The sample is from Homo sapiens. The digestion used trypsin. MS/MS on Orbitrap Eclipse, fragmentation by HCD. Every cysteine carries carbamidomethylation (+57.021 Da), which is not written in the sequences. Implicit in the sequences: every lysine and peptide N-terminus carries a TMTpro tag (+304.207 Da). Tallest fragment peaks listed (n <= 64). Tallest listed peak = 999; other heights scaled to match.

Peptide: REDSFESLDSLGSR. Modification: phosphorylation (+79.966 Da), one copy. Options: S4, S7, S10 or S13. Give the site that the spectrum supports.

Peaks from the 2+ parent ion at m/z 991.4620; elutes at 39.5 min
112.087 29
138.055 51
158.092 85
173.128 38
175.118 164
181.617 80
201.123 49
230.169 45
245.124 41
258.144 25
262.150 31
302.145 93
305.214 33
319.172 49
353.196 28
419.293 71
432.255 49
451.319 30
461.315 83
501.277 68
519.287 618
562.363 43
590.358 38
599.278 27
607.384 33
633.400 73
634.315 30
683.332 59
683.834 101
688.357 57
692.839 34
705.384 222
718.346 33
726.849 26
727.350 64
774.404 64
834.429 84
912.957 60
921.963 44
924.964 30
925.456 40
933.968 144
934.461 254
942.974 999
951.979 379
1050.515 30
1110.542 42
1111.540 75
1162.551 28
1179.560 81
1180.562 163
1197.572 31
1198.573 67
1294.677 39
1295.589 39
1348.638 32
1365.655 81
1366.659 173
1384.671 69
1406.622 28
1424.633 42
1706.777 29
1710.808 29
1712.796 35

When tested against y8 at 834.429 and y10 at 1110.542, the placement at S4 holds and the placement at S7 does not. Looking at y5 at 519.287, y8 at 834.429 and y10 at 1110.542, the match is with S4, not with S10. Judged by y3 at 319.172, y5 at 519.287 and y8 at 834.429, the fit is to S4 and not to S13. Result: site S4, REDS(+79.97)FESLDSLGSR.

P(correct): 99%
Annotation: y5 (519.287), b3 (705.384), y1 (175.118), y3-NH3 (302.145), y1-NH3 (158.092), y8 (834.429), b1 (461.315), y11-H3PO4 (1179.560), b9-H3PO4 (1365.655), y5-H2O (501.277), b4-H3PO4 (774.404), b9-H3PO4^2+ (683.332), b3-NH3 (688.357), y3 (319.172), y4 (432.255), a2 (562.363), y10 (1110.542), y2-NH3 (245.124), b2 (590.358), intact tag (305.214), y2 (262.150), y6 (634.315), b6-H3PO4 (1050.515), immonium R-NH3 (112.087), b10-H3PO4^2+ (726.849), internal-SLG (258.144)